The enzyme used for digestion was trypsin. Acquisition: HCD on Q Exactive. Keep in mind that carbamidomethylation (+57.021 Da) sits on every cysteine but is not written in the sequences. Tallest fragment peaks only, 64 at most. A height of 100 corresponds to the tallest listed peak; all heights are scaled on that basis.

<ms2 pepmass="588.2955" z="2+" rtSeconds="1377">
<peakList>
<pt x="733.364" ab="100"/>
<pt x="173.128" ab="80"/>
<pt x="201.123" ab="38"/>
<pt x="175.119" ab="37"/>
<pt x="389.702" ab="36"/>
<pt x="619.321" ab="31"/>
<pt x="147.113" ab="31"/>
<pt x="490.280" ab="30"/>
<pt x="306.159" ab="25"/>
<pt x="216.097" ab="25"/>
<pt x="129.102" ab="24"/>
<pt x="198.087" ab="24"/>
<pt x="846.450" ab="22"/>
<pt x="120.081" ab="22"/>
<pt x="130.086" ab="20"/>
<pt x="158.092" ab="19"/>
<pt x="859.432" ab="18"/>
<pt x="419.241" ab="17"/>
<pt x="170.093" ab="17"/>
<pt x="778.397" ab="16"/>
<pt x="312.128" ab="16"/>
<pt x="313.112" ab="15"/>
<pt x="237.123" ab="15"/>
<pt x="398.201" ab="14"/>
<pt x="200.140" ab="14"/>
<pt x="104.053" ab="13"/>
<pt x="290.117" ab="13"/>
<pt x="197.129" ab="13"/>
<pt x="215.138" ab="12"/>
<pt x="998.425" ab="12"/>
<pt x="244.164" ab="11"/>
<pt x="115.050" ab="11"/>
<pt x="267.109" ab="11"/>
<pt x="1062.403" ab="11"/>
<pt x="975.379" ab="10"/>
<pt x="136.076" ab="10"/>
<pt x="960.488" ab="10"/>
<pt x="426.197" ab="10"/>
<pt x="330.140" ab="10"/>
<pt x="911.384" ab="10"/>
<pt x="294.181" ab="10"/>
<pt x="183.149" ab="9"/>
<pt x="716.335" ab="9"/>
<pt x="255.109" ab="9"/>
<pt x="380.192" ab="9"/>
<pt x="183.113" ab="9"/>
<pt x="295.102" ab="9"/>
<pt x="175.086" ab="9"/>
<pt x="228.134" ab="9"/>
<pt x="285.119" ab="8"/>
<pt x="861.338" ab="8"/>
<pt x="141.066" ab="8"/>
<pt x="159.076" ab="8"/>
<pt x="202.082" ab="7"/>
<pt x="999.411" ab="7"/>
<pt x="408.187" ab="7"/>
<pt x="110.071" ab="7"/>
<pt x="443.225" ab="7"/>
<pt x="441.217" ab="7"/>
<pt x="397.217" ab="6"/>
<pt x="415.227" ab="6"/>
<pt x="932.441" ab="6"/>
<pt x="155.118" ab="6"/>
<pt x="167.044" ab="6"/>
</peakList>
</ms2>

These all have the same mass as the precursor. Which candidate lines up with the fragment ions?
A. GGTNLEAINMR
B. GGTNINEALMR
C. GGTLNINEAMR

(B)

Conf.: very strong
Assigned peaks: 733.364 = y6, 175.119 = y1, 619.321 = y5, 490.280 = y4, 306.159 = y2, 216.097 = b3, 198.087 = b3-H2O, 846.450 = y7, 158.092 = y1-NH3, 419.241 = y3, 312.128 = b4-H2O, 313.112 = b4-NH3, 200.140 = NI-CO internal, 104.053 = imm M, 115.050 = b2, 960.488 = y8, 426.197 = b5-NH3, 330.140 = b4, 716.335 = y6-NH3, 228.134 = NI internal, 141.066 = GT-H2O internal, 159.076 = GT internal, 443.225 = b5, 415.227 = a5